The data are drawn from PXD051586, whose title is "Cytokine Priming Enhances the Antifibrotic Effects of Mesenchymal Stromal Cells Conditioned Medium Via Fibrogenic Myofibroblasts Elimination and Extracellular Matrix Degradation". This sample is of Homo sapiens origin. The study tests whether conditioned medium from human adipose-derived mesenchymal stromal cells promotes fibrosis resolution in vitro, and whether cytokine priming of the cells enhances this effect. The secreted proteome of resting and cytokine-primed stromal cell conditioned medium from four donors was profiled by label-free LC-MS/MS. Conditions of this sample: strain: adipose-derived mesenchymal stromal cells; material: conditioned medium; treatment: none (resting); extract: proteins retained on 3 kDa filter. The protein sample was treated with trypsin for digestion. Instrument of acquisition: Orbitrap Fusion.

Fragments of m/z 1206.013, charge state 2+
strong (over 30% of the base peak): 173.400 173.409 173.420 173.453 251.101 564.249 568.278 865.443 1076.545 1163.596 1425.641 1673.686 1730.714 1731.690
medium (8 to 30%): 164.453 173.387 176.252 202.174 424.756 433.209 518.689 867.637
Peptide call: SYLSMVGSC(cm)C(cm)TSPNPTVC(cm)FLK [90%]
Modifications: carboxymethylation on C9, carboxymethylation on C10 and carboxymethylation on C18; Formula: C102H159N23O36S4; Calculated monoisotopic mass: 2410.0201 Da; Share of listed intensity explained: 52%; Species: Bos taurus; Residues whose order the peaks leave open: S1-Y2, L3-V6, S8-C9, C10-T11, P13-N14, P15-V17, C18-K21
Peak identities: b2+ = 251.101, b4-H2O+ = 433.209, b5-H2O+ = 564.249, y4+ = 568.278, y7+ = 865.443, y9+ = 1076.545, y10+ = 1163.596, y12+ = 1425.641, y14+ = 1673.686, y15+ = 1730.714